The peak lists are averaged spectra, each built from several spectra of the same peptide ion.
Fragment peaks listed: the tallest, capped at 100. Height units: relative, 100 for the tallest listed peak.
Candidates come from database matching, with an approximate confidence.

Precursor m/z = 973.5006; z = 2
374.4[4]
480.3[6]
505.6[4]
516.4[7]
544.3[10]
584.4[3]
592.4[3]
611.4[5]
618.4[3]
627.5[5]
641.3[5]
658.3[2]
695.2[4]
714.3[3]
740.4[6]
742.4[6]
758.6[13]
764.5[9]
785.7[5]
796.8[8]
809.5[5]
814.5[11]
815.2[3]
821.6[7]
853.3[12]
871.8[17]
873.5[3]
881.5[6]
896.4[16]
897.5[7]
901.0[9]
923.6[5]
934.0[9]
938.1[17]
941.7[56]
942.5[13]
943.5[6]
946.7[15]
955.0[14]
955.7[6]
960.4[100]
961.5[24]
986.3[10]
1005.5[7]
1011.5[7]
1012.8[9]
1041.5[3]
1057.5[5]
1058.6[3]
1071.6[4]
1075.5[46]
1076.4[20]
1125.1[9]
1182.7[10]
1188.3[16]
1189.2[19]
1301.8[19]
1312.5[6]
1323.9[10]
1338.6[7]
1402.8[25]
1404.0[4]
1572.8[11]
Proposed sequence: FPEGITLLDPVENM[+15.9949]NIK - high, 99%
Modified residues: oxidation on M14
Molecular formula: C87H140N20O28S
Calculated monoisotopic mass: 1944.9867 Da
Bond coverage: 5 of 16
From protein: ATP-dependent RNA helicase mtr4 (mtr4, O14232)
Residues: 844-860
Order taken from the database: F1-I5, P10-V11, E12-K17
Labelled peaks: 960.4 -> y8 | 1075.5 -> y9 | 1402.8 -> y12 | 961.5 -> y8 iso1 | 1076.4 -> y9 iso1 | 1301.8 -> y11 | 758.6 -> b7 or y13++ | 1572.8 -> b14 or y14 | 544.3 -> b5 | 1182.7 -> b11 | 764.5 -> y6 | 516.4 -> a5 | 740.4 -> b7-H2O | 627.5 -> b6-H2O | 1057.5 -> y9-H2O | 1404.0 -> y12 iso1 | 618.4 -> y5-NH3

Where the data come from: Organism of origin: Schizosaccharomyces pombe. Fragmentation = CID. Expect fragment mass errors of up to 0.5 m/z.